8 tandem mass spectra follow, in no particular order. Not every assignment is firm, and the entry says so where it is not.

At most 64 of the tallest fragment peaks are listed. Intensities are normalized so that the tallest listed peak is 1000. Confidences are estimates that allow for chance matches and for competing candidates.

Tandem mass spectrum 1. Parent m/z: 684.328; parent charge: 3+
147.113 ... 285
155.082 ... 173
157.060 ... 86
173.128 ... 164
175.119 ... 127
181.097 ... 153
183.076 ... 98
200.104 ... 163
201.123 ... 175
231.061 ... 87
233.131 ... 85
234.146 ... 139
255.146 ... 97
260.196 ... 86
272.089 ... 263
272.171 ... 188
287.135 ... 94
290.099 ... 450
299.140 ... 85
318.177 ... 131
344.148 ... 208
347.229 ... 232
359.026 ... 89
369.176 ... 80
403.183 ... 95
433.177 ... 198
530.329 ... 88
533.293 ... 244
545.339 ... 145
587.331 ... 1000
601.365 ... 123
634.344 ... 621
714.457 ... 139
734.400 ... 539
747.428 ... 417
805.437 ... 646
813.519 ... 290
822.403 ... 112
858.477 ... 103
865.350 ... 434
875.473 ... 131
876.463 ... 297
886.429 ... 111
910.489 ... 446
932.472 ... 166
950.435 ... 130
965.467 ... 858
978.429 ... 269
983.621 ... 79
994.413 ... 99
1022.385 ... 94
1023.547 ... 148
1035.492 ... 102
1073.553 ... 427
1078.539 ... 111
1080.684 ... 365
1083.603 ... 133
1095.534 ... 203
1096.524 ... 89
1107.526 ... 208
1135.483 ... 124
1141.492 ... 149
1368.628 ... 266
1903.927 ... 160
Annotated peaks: {"y1": 147.113, "b2-64": 181.097, "y2": 260.196, "y3": 347.229, "y5": 533.293, "y6": 634.344, "y7": 747.428, "b7": 865.350, "y8": 910.489, "a8": 950.435, "b8": 978.429, "y9": 1073.553, "b9": 1141.492, "y16": 1903.927}
Suggested sequence: M(ox)PEVQQNIYYITGESLK with a sodium ion in place of a proton (+21.982 Da) (unlocalised)
Probability: 0.90
Next best: none

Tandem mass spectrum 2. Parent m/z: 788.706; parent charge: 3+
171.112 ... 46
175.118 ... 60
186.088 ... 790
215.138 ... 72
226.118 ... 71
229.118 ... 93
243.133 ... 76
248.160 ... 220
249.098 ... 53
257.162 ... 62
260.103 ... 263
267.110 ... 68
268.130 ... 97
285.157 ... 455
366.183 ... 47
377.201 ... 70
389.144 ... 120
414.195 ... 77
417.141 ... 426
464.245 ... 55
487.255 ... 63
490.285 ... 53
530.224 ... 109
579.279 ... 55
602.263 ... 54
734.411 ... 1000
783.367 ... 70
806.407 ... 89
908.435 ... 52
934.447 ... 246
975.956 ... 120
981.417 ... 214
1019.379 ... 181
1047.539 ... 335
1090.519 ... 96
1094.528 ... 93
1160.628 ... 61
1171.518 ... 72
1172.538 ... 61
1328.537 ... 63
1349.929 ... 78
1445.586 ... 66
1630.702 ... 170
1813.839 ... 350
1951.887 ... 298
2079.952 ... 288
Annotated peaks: {"int. AV": 171.112, "b2": 186.088, "int. EI-28": 215.138, "int. VE": 229.118, "int. EI": 243.133, "y2": 248.160, "int. EH-18": 249.098, "a3": 257.162, "int. EH": 267.110, "b3-17": 268.130, "b3": 285.157, "y3": 377.201, "b4": 414.195, "int. PFIE": 487.255, "y4": 490.285, "y6": 734.411, "y14^2+": 806.407, "y17^2+": 975.956, "b9": 981.417, "b10": 1094.528, "y10": 1171.518, "b15": 1630.702, "y16": 1813.839, "y18": 2079.952}
Suggested sequence: NAVEHSDVEIVAVNDPFIETK, carrying a calcium ion in place of two protons (+37.947 Da) at an undetermined site
Probability: 0.90
Next best: none

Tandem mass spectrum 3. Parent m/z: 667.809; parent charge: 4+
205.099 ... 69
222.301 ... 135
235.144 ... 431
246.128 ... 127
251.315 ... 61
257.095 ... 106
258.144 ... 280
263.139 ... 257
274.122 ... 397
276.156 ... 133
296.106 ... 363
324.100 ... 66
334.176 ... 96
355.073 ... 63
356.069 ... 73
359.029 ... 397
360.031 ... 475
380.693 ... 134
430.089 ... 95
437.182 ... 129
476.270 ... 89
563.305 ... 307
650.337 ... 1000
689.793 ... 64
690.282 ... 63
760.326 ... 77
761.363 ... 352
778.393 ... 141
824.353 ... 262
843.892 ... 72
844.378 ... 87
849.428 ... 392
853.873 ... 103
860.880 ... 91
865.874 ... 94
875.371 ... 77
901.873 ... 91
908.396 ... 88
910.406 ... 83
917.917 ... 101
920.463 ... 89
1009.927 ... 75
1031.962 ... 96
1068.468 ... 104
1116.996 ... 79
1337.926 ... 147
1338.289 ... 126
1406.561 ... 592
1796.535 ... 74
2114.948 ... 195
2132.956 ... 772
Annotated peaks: {"int. YV-28": 235.144, "a2": 246.128, "y2-18": 258.144, "int. YV": 263.139, "b2": 274.122, "y2": 276.156, "int. C(cam)Y-28": 296.106, "int. C(cam)Y": 324.100, "int. YVA": 334.176, "y7-18^2+": 380.693, "int. DFE(ca)": 430.089, "b3": 437.182, "y4": 476.270, "y5": 563.305, "y6": 650.337, "y7-17": 761.363, "y7": 778.393, "y15^2+": 843.892, "y8": 849.428, "y16-18^2+": 908.396, "y9": 920.463, "b11": 1406.561, "y19-18": 2114.948, "y19": 2132.956}
Suggested sequence: LC(cam)YVALDFEQEIQTAAQSSSLEK, carrying a calcium ion in place of two protons (+37.947 Da) at an undetermined site
Probability: 0.90
Next best: none

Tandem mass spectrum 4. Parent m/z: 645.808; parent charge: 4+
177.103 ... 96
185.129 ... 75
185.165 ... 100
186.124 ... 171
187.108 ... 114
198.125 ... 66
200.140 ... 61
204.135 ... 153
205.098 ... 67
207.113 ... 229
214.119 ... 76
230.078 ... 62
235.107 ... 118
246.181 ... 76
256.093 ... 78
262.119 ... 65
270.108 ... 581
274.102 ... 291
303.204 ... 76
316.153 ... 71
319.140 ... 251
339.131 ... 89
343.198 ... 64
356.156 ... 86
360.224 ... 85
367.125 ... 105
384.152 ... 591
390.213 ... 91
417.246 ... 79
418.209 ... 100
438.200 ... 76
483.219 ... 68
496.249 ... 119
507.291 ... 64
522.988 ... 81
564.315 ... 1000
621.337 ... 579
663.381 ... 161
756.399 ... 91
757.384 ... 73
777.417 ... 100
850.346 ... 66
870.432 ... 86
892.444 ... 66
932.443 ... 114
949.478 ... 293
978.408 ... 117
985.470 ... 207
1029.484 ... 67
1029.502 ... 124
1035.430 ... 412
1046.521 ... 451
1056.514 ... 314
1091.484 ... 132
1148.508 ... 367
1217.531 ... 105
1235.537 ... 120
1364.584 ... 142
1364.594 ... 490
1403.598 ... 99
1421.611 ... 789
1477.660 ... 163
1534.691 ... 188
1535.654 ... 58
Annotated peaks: {"int. GF-28": 177.103, "int. NV-28": 186.124, "b2": 187.108, "int. GF": 205.098, "int. NV": 214.119, "int. DN": 230.078, "y2": 246.181, "int. SEG-18": 256.093, "int. FN": 262.119, "int. PGD": 270.108, "int. SEG": 274.102, "b3": 316.153, "int. GFN": 319.140, "y3-17": 343.198, "y3": 360.224, "int. PGDN": 384.152, "int. NVGF": 418.209, "int. PGDNV": 483.219, "y4": 507.291, "y5": 564.315, "y6": 663.381, "y7": 777.417, "y8": 892.444, "y9-17": 932.443, "y9": 949.478, "y10-17": 1029.502, "b8": 1035.430, "y10": 1046.521, "b9": 1148.508, "b10-18": 1217.531, "b10": 1235.537, "b11": 1364.594, "b12-18": 1403.598, "b12": 1421.611, "b13": 1534.691}
Suggested sequence: SVEMHH(cam)EQLSEGLPGDNVGFNVK
Probability: 0.20
Next best: SVEMH(cam)HEQLSEGLPGDNVGFNVK (0.20); (cam)-SVEMHHEQLSEGLPGDNVGFNVK (0.15); SVEM(cam)HHEQLSEGLPGDNVGFNVK (0.10)
The peaks do not settle the modification site.

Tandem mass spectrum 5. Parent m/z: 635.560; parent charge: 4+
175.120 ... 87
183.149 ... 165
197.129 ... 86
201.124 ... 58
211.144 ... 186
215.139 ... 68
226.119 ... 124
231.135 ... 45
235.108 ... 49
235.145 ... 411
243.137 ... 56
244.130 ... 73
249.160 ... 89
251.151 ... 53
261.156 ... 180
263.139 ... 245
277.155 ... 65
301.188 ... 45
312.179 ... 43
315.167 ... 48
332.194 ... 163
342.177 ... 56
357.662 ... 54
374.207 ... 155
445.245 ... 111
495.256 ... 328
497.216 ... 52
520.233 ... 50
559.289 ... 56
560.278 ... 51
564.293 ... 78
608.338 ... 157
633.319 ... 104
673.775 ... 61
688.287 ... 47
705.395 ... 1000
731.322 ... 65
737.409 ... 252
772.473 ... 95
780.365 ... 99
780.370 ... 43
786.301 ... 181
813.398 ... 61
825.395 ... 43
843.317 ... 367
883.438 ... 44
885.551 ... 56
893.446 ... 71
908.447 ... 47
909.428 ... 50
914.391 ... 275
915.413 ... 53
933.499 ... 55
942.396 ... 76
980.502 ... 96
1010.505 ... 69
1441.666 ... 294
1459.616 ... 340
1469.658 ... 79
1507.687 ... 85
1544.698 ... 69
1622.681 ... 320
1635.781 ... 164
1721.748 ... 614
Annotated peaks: {"int. IP-28": 183.149, "int. VP": 197.129, "int. IP": 211.144, "int. YA": 235.108, "a2": 235.145, "y2-17": 244.130, "int. YI-28": 249.160, "y2": 261.156, "b2": 263.139, "int. YI": 277.155, "y3-17": 315.167, "y3": 332.194, "int. PLY": 374.207, "int. PLYA": 445.245, "y4": 495.256, "int. PFHD": 497.216, "int. PLYAN": 559.289, "y5": 608.338, "b5": 633.319, "y6": 705.395, "b6": 786.301, "b7": 843.317, "a8": 914.391, "y8": 933.499, "b8": 942.396, "a13": 1441.666, "b13": 1469.658, "b15": 1721.748}
Suggested sequence: VYIEQDGVPVSPFHDIPLYANK and a calcium ion in place of two protons (+37.947 Da), position not fixed by the fragments
Probability: 0.90
Next best: none

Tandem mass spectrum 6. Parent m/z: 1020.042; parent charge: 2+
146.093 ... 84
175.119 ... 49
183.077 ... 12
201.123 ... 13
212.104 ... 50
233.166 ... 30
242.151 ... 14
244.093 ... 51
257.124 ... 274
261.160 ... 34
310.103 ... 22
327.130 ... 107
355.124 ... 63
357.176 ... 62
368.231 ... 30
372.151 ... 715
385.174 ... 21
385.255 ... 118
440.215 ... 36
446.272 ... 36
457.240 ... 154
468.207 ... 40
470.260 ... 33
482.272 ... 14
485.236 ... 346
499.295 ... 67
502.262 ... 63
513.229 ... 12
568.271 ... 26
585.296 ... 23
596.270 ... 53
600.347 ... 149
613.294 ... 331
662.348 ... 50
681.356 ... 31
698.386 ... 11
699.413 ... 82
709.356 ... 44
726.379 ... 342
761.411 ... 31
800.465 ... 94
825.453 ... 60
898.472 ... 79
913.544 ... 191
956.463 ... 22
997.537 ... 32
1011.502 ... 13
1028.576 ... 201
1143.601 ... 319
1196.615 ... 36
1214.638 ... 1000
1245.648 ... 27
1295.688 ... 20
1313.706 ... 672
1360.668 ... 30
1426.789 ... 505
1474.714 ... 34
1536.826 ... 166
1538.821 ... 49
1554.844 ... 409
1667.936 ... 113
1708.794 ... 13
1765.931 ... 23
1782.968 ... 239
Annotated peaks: {"y1": 175.119, "int. TV": 201.123, "int. NP": 212.104, "int. IQ": 242.151, "int. QD": 244.093, "b2": 257.124, "b3-17": 355.124, "int. QDI": 357.176, "y3-17": 368.231, "b3": 372.151, "y3": 385.255, "a4": 457.240, "b4-17": 468.207, "int. DIQL": 470.260, "y4-17": 482.272, "b4": 485.236, "y4": 499.295, "a5": 585.296, "b5-17": 596.270, "y5": 600.347, "b5": 613.294, "a6": 698.386, "y6": 699.413, "b6-17": 709.356, "b6": 726.379, "y7": 800.465, "b7": 825.453, "y8": 913.544, "b9": 1011.502, "y9": 1028.576, "y10": 1143.601, "y11-18": 1196.615, "y11": 1214.638, "y12-18": 1295.688, "y12": 1313.706, "y13": 1426.789, "y14-18": 1536.826, "y14": 1554.844, "y15": 1667.936, "y16-17": 1765.931, "y16": 1782.968}
Suggested sequence: (cam)-AQDIQLVADDLTVTNPIR
Probability: 0.50
Next best: none

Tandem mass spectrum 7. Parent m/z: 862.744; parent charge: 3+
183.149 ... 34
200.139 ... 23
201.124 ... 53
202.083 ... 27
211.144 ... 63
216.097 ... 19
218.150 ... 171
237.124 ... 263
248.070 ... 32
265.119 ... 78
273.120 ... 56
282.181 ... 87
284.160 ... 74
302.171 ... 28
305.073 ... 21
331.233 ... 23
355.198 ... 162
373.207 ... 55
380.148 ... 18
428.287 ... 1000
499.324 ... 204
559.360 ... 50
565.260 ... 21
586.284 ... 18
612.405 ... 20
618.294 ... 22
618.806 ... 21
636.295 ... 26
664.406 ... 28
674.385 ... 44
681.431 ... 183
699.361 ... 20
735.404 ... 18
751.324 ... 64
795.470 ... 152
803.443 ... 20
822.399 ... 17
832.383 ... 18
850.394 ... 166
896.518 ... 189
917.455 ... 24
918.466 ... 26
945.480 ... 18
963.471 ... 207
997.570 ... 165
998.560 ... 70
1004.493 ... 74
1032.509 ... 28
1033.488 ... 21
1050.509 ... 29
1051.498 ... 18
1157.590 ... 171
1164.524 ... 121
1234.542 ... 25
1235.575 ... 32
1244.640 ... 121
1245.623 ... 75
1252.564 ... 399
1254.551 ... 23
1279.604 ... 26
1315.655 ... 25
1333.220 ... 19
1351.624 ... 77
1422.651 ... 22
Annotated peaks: -
Suggested sequence: unidentified

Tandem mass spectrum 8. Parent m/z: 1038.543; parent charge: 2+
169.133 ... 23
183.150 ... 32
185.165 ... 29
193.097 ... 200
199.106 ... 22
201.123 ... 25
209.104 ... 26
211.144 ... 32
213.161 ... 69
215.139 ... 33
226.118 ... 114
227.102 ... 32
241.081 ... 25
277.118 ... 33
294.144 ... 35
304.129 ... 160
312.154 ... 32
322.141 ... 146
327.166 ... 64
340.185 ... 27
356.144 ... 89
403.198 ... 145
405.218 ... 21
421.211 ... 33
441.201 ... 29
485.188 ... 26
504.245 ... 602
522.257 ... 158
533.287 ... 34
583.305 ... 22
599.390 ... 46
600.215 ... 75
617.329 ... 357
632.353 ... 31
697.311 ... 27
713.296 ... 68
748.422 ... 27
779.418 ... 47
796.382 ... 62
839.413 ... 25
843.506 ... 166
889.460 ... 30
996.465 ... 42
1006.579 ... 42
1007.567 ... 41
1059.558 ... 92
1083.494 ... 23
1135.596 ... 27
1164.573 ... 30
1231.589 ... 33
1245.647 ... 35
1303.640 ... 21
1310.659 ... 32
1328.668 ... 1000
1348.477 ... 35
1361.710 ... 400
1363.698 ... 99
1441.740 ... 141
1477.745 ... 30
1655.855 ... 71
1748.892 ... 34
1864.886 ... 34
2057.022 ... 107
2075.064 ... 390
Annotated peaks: {"int. IP-28": 183.150, "a1": 193.097, "int. TV": 201.123, "int. IP": 211.144, "int. TL": 215.139, "a2": 294.144, "b2-18": 304.129, "b2": 322.141, "b3-18": 403.198, "b3": 421.211, "b4-18": 504.245, "b4": 522.257, "y5": 533.287, "b5-18": 617.329, "y6": 632.353, "b6": 748.422, "y9": 889.460, "y11": 1059.558, "y14-18": 1310.659, "y14": 1328.668, "y15": 1441.740, "y17": 1655.855}
Suggested sequence: (cam)-YTVTLIPGDGIGAEVAESVK
Probability: 0.40
Next best: none

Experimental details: organism=Verticillium dahliae JR2. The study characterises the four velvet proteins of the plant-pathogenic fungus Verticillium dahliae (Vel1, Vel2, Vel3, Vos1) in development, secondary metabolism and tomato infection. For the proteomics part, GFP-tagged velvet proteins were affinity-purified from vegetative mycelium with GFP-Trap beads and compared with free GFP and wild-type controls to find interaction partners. The enzyme used for digestion was trypsin. These spectra were measured on Q Exactive HF. The peak lists were processed by MaxQuant, which moves fragments of known charge to their 1+ m/z.